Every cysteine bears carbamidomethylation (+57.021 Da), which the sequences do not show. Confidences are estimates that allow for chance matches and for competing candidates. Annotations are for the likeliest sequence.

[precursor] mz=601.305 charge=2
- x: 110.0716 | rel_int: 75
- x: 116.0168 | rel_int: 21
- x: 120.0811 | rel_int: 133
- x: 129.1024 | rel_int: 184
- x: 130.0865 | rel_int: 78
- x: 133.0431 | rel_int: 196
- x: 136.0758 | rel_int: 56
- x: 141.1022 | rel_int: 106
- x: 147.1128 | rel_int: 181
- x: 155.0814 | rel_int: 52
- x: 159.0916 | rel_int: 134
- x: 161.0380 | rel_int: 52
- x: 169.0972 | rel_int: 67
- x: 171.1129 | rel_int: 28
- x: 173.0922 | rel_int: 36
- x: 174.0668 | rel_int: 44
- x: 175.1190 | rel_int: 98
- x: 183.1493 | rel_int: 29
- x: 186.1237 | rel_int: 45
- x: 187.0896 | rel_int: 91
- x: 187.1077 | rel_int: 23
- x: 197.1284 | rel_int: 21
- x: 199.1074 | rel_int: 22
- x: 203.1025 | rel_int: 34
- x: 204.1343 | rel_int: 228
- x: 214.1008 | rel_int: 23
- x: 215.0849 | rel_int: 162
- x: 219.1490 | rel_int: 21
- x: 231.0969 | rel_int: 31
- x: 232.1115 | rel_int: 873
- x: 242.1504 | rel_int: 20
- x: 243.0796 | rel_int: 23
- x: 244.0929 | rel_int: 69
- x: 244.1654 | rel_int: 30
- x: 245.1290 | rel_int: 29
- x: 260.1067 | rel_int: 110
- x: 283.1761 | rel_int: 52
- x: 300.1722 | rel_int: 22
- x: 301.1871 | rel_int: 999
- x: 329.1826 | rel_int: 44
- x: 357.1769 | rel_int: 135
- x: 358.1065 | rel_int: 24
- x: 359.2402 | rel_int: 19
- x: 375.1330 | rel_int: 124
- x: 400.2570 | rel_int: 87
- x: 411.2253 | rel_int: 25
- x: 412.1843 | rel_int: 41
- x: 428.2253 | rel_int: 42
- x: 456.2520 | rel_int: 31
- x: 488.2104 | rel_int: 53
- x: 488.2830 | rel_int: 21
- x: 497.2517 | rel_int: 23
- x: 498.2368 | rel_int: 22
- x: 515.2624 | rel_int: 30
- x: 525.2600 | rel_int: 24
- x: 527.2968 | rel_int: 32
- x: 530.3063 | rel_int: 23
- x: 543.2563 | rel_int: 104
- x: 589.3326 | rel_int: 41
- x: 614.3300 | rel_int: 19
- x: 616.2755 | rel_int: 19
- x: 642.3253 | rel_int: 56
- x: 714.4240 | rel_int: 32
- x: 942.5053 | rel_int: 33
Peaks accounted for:
147.11  y1
204.13  y2
301.19  y3
400.26  y4
942.51  y9
260.11  b2
375.13  b3
616.28  b6
129.10  y1-H2O
130.09  y1-NH3
186.12  y2-H2O
187.11  y2-NH3
283.18  y3-H2O
133.04  a1
232.11  a2
155.08  internal PG
171.11  internal GL
197.13  internal VP
242.15  internal AGL
244.09  internal DAG
300.17  internal LW
357.18  internal DAGL
159.09  Imm-W
Proposed peptide: CVDAGLWVPGK
Conf.: confident
Bonds covered: 7 of 10 | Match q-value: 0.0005 | Measured neutral mass: 1200.595 Da

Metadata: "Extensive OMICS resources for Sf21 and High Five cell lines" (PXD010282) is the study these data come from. The study's record names Spodoptera frugiperda and Trichoplusia ni. Sample conditions: strain: Sf21; material: cells; extract: tryptic peptides, high pH reversed-phase prefractionated; method: MaxQuant Andromeda peak list, HCD FTMS. Proteolytic enzyme: trypsin. Note that fragments of known charge are reported as if singly charged.